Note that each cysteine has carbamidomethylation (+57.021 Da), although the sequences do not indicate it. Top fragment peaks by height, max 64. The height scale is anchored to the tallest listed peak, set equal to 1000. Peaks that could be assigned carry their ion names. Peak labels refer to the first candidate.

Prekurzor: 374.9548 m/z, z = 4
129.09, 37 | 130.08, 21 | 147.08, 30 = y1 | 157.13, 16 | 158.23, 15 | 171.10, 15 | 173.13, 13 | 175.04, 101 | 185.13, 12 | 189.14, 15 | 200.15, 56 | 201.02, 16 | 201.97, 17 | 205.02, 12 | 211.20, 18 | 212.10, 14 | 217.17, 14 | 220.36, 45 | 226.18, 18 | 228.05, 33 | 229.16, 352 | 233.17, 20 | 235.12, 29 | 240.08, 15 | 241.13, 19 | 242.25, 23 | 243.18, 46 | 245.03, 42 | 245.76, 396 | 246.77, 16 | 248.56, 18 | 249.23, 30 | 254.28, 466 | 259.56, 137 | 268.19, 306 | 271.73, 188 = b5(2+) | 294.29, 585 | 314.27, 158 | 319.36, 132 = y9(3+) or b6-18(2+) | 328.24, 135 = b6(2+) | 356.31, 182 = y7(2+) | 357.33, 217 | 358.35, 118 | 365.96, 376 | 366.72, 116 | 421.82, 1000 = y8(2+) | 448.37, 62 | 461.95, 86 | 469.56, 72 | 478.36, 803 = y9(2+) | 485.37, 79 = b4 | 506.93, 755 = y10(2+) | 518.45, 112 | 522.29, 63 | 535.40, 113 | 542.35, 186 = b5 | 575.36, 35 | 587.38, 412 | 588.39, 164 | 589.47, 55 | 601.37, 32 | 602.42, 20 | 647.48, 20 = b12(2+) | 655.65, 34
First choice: TRNIGIMAHIDAGK
Confidence: 99%
Modified residues: none
Chemical formula: C63H109N21O19S
From protein: Elongation factor G (fusA, A6QEJ9)
Protein's organism: Staphylococcus aureus
Precursor neutral mass: 1495.790 Da

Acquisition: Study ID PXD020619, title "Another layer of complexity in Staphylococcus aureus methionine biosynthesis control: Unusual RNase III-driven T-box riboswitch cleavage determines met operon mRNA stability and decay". Derived from Staphylococcus aureus subsp. aureus str. Newman. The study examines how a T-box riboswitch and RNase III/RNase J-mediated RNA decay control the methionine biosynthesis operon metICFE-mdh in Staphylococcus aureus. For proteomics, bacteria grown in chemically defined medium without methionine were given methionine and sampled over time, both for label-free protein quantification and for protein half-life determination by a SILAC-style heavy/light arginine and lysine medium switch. Conditions of this sample: strain: Newman; material: cells; medium: chemically defined medium without methionine; treatment: methionine addition after methionine deprivation; dose: 10 mM methionine. Enzyme used for proteolysis: trypsin. MS2 resolution: low (0.5 m/z tolerance).